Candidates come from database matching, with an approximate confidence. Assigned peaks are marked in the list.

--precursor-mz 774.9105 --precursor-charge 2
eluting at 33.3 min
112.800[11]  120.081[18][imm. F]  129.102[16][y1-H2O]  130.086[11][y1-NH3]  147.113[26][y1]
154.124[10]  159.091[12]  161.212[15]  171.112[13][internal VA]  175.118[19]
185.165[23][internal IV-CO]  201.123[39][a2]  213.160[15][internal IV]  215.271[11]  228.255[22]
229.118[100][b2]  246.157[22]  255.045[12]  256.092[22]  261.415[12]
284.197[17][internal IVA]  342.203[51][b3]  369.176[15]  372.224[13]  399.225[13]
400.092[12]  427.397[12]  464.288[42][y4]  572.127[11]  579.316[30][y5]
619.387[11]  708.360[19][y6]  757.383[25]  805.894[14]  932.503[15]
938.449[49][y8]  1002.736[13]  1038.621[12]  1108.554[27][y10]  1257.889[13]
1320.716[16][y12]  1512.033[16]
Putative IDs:
* VEIVAVTEEN[+0.9840]AFVK - 99%
Mods: deamidation on N10
Chemical formula: C70H113N15O24
Calculated monoisotopic mass: 1547.8083 Da
Error: -1.2 ppm
Share of listed intensity explained: 59%
Cleavages seen: 8 of 13
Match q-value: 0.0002
Precursor neutral mass: 1547.806 Da
Residues whose order the peaks leave open: V1-E2, A5-V6, T7-E8, A11-V13

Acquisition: The peptides come from proteins digested with trypsin. Spectra were acquired on Q Exactive.